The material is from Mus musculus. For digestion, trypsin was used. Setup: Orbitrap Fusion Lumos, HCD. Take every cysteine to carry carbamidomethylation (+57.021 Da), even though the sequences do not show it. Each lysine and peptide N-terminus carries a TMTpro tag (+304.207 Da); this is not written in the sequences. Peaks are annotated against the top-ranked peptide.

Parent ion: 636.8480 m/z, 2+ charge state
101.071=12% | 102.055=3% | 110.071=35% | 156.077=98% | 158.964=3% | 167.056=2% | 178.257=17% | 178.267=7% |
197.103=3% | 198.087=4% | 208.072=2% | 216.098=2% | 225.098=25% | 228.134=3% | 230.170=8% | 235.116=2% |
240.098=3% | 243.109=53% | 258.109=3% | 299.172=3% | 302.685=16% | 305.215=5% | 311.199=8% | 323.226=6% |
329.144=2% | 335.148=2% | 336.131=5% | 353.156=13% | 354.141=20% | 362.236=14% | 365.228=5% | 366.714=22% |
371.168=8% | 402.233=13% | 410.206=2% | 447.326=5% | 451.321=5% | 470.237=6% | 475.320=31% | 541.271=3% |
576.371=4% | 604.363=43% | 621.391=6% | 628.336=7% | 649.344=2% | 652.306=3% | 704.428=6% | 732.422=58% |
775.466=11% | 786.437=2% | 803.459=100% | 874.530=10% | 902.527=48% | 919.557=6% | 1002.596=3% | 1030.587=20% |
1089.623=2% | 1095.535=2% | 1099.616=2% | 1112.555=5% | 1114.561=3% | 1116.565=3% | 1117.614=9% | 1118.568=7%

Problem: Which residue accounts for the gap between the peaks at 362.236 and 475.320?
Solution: A gap of 113.084 fits leucine or isoleucine (L/I), residue mass 113.084.

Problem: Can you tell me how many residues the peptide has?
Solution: The peptide is 9 residues long.

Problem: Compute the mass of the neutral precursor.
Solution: Evaluating 2 × (m/z − 1.00728) gives 1271.681 Da.

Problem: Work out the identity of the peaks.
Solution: imm. Q (101.071), imm. E (102.055), imm. H (110.071), y1+ (156.077), QS-H2O internal (198.087), QS internal (216.098), y2-H2O+ (225.098), VQ internal (228.134), EQ-H2O internal (240.098), y2+ (243.109), EQ internal (258.109), QAV internal (299.172), intact tag (305.215), EQA internal (329.144), y3-H2O+ (353.156), y3-NH3+ (354.141), b1+ (362.236), y3+ (371.168), a2+ (447.326), y4+ (470.237), b2+ (475.320), y5+ (541.271), a3+ (576.371), b3+ (604.363), p-NH3++ (628.336), y6-NH3+ (652.306), a4+ (704.428), b4+ (732.422), a5+ (775.466), b5-NH3+ (786.437), b5+ (803.459), a6+ (874.530), b6+ (902.527), a7+ (1002.596), b7+ (1030.587), a8+ (1089.623), b8-H2O+ (1099.616), b8+ (1117.614)

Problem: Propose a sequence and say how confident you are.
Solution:
1. GIEQAVQSH - almost certain

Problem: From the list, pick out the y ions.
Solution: y1, y2, y3, y4 and y5.

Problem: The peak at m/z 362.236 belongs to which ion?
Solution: m/z 362.236 is b1+: the first residue (G), charge 1+.